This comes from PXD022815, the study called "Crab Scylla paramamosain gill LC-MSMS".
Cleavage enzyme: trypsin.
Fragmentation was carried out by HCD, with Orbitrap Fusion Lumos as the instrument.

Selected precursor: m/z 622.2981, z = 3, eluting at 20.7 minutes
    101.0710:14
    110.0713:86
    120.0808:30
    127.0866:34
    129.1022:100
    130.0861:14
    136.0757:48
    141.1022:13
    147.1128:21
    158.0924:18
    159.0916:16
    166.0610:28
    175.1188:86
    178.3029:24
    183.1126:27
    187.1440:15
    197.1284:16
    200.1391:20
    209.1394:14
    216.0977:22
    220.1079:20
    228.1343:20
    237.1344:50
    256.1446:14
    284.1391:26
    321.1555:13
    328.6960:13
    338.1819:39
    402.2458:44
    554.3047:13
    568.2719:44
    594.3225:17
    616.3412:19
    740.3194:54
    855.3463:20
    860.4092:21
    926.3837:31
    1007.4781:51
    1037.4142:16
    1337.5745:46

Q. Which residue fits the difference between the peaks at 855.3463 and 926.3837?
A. The difference is 71.0374, which corresponds to alanine (A), residue mass 71.0371.

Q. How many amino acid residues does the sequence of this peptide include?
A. 16 amino acid residues.

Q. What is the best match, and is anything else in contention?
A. INTAKPWQADGDTEYR [0.99]

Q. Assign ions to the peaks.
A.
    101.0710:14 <Imm-Q>
    110.0713:86 <?>
    120.0808:30 <?>
    127.0866:34 <?>
    129.1022:100 <?>
    130.0861:14 <?>
    136.0757:48 <Imm-Y>
    141.1022:13 <?>
    147.1128:21 <?>
    158.0924:18 <y1-NH3>
    159.0916:16 <Imm-W>
    166.0610:28 <?>
    175.1188:86 <y1>
    178.3029:24 <?>
    183.1126:27 <?>
    187.1440:15 <?>
    197.1284:16 <?>
    200.1391:20 <a2>
    209.1394:14 <?>
    216.0977:22 <?>
    220.1079:20 <?>
    228.1343:20 <b2>
    237.1344:50 <?>
    256.1446:14 <b5-NH3++>
    284.1391:26 <?>
    321.1555:13 <y2-NH3>
    328.6960:13 <?>
    338.1819:39 <y2>
    402.2458:44 <?>
    554.3047:13 <?>
    568.2719:44 <y4>
    594.3225:17 <?>
    616.3412:19 <?>
    740.3194:54 <y6>
    855.3463:20 <y7>
    860.4092:21 <?>
    926.3837:31 <y8>
    1007.4781:51 <?>
    1037.4142:16 <y9-NH3>
    1337.5745:46 <y11>

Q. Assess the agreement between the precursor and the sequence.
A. Referenced to the computed m/z of 622.2990, the error is -1.4 ppm.